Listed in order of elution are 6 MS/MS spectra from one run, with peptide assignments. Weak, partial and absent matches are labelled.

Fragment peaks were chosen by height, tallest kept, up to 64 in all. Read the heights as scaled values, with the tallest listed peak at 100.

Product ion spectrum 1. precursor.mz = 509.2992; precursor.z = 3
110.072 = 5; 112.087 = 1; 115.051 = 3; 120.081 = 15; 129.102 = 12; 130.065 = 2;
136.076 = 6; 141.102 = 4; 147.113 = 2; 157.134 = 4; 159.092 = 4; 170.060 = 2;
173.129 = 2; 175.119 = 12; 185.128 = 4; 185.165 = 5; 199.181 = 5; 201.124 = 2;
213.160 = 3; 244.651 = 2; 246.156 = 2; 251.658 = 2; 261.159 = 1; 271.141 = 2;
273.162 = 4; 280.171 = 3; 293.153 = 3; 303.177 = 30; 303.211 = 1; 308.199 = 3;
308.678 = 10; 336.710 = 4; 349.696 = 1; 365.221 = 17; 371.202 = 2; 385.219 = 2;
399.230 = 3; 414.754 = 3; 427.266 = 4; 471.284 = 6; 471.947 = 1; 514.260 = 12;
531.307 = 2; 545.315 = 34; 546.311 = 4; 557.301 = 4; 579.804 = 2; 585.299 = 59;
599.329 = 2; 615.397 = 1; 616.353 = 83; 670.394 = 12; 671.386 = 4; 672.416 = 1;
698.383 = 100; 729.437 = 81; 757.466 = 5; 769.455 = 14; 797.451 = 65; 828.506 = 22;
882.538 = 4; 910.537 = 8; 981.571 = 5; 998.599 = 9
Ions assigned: y_1+ +R (175.119), y_2+ +A (246.156), y_3+ +G (303.177), y_4+ +K[GG] (545.315), y_4++ (273.162), y_5+ +A (616.353), y_5++ (308.678), y_6+ +L (729.437), y_6++ (365.221), y_7+ +V (828.506), y_7++ (414.754), b_3+ +RVE (385.219), b_4+ +E (514.260), b_5+ +A (585.299), b_5++ (293.153), b_6+ +L (698.383), b_6++ (349.696), b_7+ +V (797.451), b_7++ (399.230), b_8+ +L (910.537), b_9+ +A (981.571), y_5-NH3+ (599.329), b_2-NH3++ (120.081), a_5+ (557.301), a_7+ (769.455), a_8+ (882.538), internal AL-CO (157.134), internal AL (185.128), internal LV-CO (185.165), internal LV (213.160), internal AK[GG]G (371.202), internal LAK[GG] (427.266), imm. R-NH3 (112.087)
Peptide: RVEEALVLAK[GG]GAR 0.99
Protein match: Transforming growth factor-beta receptor-associated protein 1 (Tgfbrap1, Q3UR70)

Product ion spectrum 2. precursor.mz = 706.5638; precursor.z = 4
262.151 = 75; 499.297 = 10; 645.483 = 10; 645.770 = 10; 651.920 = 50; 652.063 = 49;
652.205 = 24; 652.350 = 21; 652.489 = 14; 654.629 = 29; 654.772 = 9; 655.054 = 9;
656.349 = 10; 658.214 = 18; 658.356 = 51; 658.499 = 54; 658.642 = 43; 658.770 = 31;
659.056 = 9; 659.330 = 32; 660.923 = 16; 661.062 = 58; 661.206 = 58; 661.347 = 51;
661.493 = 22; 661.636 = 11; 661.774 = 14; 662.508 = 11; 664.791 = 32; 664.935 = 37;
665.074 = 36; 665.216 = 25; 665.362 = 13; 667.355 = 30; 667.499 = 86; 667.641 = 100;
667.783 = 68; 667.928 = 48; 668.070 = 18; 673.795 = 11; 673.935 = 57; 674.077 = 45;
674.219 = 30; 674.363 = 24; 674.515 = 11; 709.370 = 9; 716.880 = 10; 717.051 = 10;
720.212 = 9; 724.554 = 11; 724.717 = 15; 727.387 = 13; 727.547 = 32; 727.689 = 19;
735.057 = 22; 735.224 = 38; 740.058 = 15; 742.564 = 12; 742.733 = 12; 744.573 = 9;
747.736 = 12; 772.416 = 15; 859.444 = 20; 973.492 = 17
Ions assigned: y_4+ (499.297), y_5+ +C[Carbamidomethyl] (659.330), y_6+ +L (772.416), y_7+ +S (859.444), y_8+ +N (973.492)
Peptide: QGATC[Carbamidomethyl]SDC[Carbamidomethyl]PKDDK[GG]C[Carbamidomethyl]LNSLC[Carbamidomethyl]INPR 0.40; else QGATC[Carbamidomethyl]SDC[Carbamidomethyl]PK[GG]DDKC[Carbamidomethyl]LNSLC[Carbamidomethyl]INPR 0.20
Same sequence; the site is what is uncertain.

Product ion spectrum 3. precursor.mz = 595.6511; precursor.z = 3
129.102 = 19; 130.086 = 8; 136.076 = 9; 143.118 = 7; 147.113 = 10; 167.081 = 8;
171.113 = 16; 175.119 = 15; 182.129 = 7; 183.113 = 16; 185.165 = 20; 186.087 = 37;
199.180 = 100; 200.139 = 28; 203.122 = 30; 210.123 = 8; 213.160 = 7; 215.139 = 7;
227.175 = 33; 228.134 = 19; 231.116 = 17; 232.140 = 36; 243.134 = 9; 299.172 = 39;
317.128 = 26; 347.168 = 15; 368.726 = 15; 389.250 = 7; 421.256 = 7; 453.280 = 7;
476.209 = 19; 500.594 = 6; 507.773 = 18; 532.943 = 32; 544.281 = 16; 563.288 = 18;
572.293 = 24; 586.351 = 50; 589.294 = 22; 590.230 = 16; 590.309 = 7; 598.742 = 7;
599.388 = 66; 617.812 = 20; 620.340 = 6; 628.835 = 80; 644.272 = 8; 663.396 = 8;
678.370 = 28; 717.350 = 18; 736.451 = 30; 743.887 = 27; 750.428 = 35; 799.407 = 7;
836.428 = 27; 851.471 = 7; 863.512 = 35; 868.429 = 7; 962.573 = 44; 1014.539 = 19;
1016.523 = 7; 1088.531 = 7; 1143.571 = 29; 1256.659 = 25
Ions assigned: y_1+ +K (147.113), y_2+ +K[GG] (389.250), y_4+ +PL (599.388), y_5+ +H (736.451), y_5++ (368.726), y_6+ +D (851.471), y_7+ +Y (1014.539), y_7++ (507.773), y_8+ +E (1143.571), y_8++ (572.293), y_9+ +L (1256.659), y_9++ (628.835), y_10++ +V (678.370), y_11++ +M (743.887), y_13++ +GQ (836.428), b_2+ +LG (171.113), b_3+ +Q (299.172), y_1-H2O+ (129.102), y_1-NH3+ (130.086), y_8-H2O++ (563.288), y_12-NH3++ (799.407), a_2+ (143.118), internal GQM (317.128), internal PLK[GG] (453.280), imm. Y (136.076)
Peptide: LGQMVLEYDHPLK[GG]K 0.99
Protein match: Nck-associated protein 1-like (Nckap1l, Q8K1X4)

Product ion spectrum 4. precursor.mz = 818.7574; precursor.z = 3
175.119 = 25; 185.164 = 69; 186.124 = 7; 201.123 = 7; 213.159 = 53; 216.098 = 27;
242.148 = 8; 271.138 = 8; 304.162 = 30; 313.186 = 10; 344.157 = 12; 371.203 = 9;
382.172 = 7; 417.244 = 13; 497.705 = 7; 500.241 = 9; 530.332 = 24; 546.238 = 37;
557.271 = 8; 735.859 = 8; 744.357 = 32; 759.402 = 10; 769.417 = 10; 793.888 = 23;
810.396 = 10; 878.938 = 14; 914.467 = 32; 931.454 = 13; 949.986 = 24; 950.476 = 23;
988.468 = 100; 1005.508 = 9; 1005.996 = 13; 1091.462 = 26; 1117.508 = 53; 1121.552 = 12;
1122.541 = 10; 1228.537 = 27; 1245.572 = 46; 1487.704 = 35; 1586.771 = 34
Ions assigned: y_1+ +R (175.119), y_2+ +E (304.162), y_3+ +I (417.244), y_4+ +L (530.332), y_6+ +ND (759.402), y_8+ +GD (931.454), y_9+ +G (988.468), y_10+ +E (1117.508), y_11+ +Q (1245.572), y_12+ +K[GG] (1487.704), y_12++ (744.357), y_13+ +V (1586.771), y_13++ (793.888), y_15++ +AV (878.938), y_16++ +A (914.467), y_17++ +A (949.986), y_20++ +SQQ (1121.552), b_2+ +VL (213.159), b_8+ (769.417), y_6-H2O++ (371.203), y_11-NH3+ (1228.537), y_18-NH3++ (1005.508), a_2+ (185.164), internal LS (201.123), internal SQ (216.098), internal AAV (242.148), internal QAA (271.138), internal AAAV (313.186), internal SQQ (344.157), internal K[GG]QEG (557.271)
Peptide: VLSQQAAAVVK[GG]QEGGDNDLIER 0.99
Protein match: Adenylosuccinate lyase (Adsl, P54822)

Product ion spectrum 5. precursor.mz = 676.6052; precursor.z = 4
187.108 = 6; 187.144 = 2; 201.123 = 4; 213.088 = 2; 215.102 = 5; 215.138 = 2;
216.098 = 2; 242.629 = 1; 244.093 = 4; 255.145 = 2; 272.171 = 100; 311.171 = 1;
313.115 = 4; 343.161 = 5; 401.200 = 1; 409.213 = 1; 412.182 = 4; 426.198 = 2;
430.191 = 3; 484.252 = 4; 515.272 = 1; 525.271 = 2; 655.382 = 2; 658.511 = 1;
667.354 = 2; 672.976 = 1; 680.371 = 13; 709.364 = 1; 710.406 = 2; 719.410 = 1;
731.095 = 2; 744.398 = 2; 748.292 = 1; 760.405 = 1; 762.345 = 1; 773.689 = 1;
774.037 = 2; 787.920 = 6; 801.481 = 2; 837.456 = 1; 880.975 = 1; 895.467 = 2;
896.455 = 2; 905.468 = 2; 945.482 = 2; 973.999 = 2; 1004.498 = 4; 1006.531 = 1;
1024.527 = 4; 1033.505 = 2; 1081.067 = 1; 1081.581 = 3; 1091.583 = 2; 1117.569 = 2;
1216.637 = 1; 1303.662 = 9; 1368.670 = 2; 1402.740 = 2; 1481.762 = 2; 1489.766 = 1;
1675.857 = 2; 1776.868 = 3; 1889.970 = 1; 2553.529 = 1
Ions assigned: y_2+ +PR (272.171), y_4+ +PD (484.252), y_4++ (242.629), y_6+ +PV (680.371), y_8+ +TD (896.455), y_9+ +H (1033.505), y_12++ +VIK[GG] (744.398), y_13++ +S (787.920), y_14++ +V (837.456), y_15++ +S (880.975), y_16+ +E (1889.970), y_16++ (945.482), y_17++ +G (973.999), y_18++ +T (1024.527), y_19++ +L (1081.067), b_2+ +VD (215.102), b_3+ +Q (343.161), b_4+ +S (430.191), b_22++ (1216.637), y_2-NH3+ (255.145), b_4-H2O+ (412.182), b_5-H2O+ (525.271), b_16-H2O++ (895.467), a_2+ (187.108), internal LT-CO (187.144), internal SI (201.123), internal DP (213.088), internal LT (215.138), internal QS (216.098), internal DQ (244.093), internal LTGE (401.200)
Peptide: VDQSILTGESVSVIK[GG]HTDPVPDPR 0.99

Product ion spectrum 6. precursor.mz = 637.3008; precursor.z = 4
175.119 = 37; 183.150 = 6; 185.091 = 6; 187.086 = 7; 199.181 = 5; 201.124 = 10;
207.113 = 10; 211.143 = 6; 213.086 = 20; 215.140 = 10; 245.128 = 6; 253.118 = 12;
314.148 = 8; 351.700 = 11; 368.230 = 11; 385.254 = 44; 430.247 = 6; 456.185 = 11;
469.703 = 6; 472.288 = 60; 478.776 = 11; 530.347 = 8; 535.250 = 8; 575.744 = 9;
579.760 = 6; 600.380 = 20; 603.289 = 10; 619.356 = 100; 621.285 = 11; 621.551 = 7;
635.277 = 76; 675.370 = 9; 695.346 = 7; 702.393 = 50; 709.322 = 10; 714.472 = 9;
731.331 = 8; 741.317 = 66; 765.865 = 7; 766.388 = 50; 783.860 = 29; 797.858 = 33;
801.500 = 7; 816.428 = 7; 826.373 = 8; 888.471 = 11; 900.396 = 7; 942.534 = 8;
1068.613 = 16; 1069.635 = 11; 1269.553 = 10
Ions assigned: y_1+ +R (175.119), y_3+ +PI (385.254), y_4+ +S (472.288), y_5+ +F (619.356), y_6+ +M[Oxidation] (766.388), b_2+ +SP (185.091), b_11+ (1269.553), b_11++ (635.277), b_13++ +PD (741.317), b_14++ +L (797.858), y_3-NH3+ (368.230), y_6-CH4SO+ (702.393), y_7-CH4SO+ (888.471), b_3-H2O+ (314.148), internal PI-CO (183.150), internal PI (211.143), internal PD (213.086), internal PF (245.128)
Peptide: SPFHSM[Oxidation]LHMGQPDLWM[Oxidation]FSPIR 0.45; else SPFHSMLHM[Oxidation]GQPDLWM[Oxidation]FSPIR 0.45
Same sequence; the site is what is uncertain.
Protein match: Putative phospholipase B-like 2 (Plbd2, Q3TCN2)

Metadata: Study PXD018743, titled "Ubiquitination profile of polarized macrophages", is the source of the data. The sample under study is from Mus musculus. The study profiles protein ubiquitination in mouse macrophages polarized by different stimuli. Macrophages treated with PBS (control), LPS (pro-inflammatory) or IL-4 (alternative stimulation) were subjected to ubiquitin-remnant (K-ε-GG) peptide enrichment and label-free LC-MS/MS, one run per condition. Sample conditions: material: macrophages; treatment: lipopolysaccharide; extract: K-ε-GG ubiquitin remnant peptide enrichment. The protease here was trypsin. The spectra come from Q Exactive, and fragmentation was by HCD.